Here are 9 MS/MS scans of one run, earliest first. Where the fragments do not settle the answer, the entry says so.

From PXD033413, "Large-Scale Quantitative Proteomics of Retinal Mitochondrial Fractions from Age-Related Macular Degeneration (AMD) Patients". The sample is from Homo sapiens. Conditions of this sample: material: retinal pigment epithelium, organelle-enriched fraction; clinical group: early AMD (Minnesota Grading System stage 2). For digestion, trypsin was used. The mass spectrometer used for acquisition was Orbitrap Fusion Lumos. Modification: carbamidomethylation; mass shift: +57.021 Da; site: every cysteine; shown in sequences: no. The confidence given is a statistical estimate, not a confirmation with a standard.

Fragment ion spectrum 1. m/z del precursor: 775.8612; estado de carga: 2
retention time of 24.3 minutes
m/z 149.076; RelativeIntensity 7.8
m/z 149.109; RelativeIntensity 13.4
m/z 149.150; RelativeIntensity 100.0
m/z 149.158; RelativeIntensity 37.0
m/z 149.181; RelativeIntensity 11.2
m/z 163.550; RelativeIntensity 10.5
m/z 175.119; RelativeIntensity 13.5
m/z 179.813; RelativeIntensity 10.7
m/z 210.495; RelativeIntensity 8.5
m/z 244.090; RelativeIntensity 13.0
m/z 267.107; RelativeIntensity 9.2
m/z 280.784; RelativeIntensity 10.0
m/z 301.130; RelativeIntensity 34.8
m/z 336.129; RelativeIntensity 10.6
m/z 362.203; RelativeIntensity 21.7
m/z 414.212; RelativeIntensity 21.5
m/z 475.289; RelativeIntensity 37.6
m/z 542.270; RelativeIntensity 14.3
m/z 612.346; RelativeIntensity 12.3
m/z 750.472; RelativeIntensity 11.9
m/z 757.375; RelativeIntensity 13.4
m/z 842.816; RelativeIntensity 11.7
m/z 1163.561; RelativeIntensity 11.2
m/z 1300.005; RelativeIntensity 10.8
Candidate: not identified

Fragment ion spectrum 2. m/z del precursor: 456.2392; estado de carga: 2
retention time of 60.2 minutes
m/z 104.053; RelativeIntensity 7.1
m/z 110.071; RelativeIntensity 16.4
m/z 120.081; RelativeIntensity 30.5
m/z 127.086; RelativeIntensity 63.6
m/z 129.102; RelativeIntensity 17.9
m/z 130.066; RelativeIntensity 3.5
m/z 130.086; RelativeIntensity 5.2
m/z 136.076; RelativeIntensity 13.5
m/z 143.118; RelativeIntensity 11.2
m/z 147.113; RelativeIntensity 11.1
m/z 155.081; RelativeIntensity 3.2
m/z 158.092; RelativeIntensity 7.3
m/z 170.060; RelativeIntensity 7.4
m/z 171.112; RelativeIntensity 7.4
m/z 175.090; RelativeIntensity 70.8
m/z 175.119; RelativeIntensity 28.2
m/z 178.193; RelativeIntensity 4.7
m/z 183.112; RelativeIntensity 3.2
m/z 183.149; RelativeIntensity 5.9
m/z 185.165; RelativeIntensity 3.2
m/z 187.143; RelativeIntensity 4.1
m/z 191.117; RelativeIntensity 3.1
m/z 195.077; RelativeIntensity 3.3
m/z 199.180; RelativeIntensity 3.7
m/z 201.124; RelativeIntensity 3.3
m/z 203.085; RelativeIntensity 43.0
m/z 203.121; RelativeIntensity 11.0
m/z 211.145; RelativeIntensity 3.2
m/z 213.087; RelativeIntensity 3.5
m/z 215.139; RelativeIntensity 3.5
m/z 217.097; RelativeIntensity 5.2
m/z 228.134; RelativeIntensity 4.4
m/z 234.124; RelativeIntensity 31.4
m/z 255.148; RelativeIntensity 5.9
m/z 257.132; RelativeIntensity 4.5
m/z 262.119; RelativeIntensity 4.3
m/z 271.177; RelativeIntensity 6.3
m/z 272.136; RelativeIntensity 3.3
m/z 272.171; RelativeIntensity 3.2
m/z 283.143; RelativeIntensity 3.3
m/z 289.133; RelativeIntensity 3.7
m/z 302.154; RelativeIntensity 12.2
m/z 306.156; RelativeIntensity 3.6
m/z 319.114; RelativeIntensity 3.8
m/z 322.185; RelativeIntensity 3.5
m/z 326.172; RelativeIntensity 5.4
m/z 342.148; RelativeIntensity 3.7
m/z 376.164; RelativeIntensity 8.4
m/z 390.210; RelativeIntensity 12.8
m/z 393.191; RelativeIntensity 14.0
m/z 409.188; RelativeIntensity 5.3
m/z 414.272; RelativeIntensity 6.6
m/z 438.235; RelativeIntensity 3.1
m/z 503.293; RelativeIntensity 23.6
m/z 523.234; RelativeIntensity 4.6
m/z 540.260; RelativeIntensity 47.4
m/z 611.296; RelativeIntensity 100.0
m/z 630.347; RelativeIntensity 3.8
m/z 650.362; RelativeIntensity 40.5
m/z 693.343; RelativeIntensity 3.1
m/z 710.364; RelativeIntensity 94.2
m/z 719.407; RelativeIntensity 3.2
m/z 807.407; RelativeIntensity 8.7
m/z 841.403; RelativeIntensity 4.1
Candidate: NFFLTNR
Assignment confidence: toss-up
Fragment annotation: 120.08: immonium F, 158.09: y1-NH3+, 175.12: y1+, 234.12: a2+, 262.12: b2+, 272.14: y2-NH3+, 390.21: y3+, 409.19: b3+, 503.29: y4+, 650.36: y5+
Probable co-eluting peptide: AMVAFSMR, charge 2, m/z 456.72; its peaks: 203.09: b2+, 302.15: b3+, 393.19: y3+, 540.26: y4+, 611.30: y5+, 710.36: y6+, 841.40: y7+

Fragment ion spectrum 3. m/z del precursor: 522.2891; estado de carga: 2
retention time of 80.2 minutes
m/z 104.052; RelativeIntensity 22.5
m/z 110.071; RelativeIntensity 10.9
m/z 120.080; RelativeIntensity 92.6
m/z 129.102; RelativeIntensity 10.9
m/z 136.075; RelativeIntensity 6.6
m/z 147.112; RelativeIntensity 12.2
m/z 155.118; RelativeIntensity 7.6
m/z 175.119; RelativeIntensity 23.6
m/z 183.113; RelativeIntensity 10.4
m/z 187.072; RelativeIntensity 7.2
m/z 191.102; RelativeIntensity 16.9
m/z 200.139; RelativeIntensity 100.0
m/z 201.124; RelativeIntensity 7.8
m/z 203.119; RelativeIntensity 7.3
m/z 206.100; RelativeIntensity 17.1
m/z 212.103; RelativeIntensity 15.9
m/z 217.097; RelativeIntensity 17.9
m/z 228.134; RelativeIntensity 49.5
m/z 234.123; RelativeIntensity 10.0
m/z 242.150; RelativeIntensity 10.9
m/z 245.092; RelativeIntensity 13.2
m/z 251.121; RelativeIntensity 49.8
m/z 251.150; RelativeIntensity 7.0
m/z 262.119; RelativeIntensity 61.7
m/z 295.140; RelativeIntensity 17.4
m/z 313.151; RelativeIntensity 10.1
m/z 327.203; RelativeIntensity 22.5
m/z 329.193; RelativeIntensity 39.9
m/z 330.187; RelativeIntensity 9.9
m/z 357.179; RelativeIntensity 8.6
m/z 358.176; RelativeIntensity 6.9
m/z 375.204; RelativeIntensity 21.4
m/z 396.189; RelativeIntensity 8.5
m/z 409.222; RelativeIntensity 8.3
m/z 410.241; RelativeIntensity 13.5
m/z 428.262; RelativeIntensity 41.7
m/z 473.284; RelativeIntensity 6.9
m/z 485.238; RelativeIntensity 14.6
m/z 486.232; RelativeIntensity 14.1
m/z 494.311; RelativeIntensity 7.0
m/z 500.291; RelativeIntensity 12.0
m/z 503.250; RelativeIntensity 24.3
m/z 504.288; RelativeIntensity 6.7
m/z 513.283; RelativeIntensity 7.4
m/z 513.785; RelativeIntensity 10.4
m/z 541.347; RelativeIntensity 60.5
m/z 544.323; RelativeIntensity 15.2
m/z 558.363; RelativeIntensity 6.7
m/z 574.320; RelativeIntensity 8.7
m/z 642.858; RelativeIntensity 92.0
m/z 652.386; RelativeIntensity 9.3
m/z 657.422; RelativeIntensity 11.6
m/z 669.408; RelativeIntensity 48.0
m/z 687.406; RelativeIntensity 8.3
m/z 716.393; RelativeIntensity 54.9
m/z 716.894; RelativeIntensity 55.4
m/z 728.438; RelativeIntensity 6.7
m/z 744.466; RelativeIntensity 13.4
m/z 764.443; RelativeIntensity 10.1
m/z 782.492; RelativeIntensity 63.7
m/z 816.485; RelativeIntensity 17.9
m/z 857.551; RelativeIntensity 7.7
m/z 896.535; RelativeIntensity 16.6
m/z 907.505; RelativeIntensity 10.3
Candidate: not identified
A peptide near this m/z would explain some peaks: FNLQLVGPR, charge 2, m/z 522.30; its peaks: 175.12: y1+, 262.12: b2+, 329.19: y3+, 375.20: b3+, 428.26: y4+, 541.35: y5+, 669.41: y6+, 782.49: y7+, 896.54: y8+

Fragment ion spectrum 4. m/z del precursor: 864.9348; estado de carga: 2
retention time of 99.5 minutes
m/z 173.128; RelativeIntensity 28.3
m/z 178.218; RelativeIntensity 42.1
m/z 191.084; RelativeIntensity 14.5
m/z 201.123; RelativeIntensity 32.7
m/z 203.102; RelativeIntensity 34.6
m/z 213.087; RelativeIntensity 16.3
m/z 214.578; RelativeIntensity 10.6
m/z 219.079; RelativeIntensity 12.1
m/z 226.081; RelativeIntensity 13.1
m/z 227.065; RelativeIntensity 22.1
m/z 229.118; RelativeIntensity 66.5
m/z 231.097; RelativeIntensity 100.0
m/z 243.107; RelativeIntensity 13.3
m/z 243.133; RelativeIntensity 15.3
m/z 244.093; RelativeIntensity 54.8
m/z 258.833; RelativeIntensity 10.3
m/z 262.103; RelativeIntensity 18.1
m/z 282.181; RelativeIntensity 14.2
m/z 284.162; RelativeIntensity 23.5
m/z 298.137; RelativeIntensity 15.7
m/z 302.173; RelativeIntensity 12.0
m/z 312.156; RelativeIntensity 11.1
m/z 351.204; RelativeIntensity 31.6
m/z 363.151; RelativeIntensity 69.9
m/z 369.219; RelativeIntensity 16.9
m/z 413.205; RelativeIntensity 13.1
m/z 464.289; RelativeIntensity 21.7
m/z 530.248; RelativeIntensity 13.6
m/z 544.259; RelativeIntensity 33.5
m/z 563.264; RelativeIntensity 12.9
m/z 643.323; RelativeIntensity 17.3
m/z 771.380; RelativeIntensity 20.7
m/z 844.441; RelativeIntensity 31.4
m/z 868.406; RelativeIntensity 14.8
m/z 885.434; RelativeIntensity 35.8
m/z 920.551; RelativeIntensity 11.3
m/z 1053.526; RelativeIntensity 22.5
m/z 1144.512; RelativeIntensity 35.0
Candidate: unassigned

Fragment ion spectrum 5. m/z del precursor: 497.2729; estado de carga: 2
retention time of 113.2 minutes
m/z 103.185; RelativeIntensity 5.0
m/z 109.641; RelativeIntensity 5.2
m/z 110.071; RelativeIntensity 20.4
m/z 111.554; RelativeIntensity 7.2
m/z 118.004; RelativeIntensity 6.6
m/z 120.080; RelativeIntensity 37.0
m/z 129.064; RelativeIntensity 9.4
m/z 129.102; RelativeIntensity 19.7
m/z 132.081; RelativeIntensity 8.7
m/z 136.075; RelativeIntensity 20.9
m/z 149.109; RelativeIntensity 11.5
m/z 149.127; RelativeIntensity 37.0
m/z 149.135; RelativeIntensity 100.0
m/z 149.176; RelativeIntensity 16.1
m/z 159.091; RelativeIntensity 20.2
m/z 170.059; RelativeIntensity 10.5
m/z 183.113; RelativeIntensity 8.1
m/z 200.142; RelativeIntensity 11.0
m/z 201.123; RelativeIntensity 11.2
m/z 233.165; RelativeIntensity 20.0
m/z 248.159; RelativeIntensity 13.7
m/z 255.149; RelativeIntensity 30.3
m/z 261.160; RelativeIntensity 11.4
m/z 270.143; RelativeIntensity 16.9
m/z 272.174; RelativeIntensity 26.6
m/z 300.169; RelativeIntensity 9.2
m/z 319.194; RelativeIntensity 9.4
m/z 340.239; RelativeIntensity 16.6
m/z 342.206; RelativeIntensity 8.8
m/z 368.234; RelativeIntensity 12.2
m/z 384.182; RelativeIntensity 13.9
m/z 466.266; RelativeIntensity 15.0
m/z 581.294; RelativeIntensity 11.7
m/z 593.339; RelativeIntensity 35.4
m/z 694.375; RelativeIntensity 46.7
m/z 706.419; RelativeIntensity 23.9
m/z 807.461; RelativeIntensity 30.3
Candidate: WTLALDFK
Assignment confidence: likely
Fragment annotation: 120.08: immonium F, 129.10: y1-H2O+, 159.09: immonium W, 593.34: y5+, 706.42: y6+, 807.46: y7+

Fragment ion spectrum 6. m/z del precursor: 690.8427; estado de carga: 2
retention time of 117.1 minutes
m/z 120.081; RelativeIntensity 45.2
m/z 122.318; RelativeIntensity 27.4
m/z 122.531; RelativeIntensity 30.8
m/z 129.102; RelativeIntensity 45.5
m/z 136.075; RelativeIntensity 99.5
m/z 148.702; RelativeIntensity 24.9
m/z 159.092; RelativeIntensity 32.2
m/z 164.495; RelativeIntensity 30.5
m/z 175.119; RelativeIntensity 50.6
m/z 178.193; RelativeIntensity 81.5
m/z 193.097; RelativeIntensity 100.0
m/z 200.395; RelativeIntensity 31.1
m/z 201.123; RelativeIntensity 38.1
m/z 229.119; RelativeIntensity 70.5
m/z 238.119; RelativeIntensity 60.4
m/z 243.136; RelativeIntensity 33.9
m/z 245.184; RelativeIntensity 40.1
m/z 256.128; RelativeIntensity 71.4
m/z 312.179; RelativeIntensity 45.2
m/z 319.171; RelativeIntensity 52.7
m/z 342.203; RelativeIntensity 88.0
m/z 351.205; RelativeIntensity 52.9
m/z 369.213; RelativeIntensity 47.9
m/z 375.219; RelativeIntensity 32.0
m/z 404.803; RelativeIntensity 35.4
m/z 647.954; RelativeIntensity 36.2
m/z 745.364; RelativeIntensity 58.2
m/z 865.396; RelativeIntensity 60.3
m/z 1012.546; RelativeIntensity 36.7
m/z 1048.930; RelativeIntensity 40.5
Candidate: unassigned

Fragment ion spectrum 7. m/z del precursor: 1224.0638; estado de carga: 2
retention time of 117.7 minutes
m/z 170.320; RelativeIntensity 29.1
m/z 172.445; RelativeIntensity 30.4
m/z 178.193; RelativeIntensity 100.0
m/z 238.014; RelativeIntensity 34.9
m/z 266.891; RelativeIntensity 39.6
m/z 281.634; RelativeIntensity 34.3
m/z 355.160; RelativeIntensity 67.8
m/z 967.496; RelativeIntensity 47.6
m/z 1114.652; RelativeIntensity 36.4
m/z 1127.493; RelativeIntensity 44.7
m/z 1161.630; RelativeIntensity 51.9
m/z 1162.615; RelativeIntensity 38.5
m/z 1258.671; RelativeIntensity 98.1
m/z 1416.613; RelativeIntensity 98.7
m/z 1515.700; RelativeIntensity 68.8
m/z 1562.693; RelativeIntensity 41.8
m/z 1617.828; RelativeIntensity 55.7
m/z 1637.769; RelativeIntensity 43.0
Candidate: no peptide assigned

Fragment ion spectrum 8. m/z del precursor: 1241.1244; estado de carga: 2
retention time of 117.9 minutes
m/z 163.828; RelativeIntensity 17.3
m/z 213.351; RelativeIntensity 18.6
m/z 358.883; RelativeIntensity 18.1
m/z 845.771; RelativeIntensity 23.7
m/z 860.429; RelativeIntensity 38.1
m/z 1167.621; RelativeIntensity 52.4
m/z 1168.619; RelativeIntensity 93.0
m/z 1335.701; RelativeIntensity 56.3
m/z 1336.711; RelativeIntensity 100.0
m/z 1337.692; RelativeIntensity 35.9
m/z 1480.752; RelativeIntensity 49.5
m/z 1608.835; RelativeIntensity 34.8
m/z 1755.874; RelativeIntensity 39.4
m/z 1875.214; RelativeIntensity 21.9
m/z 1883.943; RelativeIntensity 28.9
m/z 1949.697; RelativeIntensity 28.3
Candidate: unknown

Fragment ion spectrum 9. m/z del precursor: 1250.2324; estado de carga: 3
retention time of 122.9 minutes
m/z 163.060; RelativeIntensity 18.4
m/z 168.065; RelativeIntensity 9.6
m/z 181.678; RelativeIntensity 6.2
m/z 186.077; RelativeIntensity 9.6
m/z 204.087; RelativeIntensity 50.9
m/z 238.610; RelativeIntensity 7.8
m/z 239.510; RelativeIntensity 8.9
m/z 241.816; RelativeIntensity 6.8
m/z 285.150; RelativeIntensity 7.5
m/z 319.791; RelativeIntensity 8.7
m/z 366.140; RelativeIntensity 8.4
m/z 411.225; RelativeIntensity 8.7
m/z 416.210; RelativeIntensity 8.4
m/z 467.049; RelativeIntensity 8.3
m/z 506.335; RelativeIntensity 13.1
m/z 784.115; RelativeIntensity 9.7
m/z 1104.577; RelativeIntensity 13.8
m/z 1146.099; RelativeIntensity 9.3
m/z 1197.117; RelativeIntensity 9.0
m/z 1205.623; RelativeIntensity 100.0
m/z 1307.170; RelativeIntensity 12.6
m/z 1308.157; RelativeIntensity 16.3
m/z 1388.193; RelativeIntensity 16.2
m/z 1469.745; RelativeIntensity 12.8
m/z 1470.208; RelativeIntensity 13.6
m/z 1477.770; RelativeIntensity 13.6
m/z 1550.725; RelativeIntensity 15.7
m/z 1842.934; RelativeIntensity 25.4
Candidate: unidentified